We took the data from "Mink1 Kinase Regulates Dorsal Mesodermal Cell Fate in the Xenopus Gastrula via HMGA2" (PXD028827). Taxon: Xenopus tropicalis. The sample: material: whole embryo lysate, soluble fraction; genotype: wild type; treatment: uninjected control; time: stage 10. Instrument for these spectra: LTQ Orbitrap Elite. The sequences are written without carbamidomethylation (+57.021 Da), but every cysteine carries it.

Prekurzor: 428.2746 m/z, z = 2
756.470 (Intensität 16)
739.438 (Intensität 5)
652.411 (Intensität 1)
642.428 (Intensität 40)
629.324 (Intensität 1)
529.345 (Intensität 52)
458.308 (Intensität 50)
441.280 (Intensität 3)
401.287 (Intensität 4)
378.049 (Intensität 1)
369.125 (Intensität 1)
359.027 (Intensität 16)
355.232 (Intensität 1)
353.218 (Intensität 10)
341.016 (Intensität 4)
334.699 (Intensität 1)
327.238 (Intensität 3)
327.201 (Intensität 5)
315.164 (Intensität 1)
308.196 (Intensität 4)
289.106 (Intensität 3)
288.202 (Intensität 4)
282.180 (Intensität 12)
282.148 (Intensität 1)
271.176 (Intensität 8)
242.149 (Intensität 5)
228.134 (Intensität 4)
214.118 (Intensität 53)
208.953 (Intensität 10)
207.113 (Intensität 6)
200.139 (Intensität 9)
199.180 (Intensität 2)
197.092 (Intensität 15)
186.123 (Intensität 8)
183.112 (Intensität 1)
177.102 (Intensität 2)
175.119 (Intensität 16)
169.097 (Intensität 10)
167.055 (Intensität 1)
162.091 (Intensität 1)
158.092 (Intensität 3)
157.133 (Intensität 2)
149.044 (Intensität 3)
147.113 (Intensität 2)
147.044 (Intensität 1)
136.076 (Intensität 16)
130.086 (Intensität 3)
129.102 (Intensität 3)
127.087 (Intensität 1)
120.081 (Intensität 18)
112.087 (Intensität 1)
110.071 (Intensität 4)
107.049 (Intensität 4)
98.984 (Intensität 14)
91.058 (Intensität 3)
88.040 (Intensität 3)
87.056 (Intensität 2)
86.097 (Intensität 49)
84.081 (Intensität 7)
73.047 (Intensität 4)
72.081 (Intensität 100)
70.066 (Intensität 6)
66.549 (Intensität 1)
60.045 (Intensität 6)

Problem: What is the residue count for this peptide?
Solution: 7 residues in total.

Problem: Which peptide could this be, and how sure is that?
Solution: NVLAK(+42.01)LR (95%)

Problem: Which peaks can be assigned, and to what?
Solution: 72.08 V immonium | 86.10 L/I immonium | 87.06 a1 | 112.09 R-NH3 immonium | 158.09 y1-NH3 | 175.12 y1 | 186.12 a2 | 197.09 b2-NH3 | 214.12 b2 | 242.15 AK(+42.01) internal | 271.18 y2-NH3 | 288.20 y2 | 327.20 b3 | 355.23 LAK(+42.01) internal | 441.28 y3-NH3 | 458.31 y3 | 529.35 y4 | 642.43 y5

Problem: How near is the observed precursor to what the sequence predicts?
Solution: Calc. m/z 428.2742, error +1.0 ppm.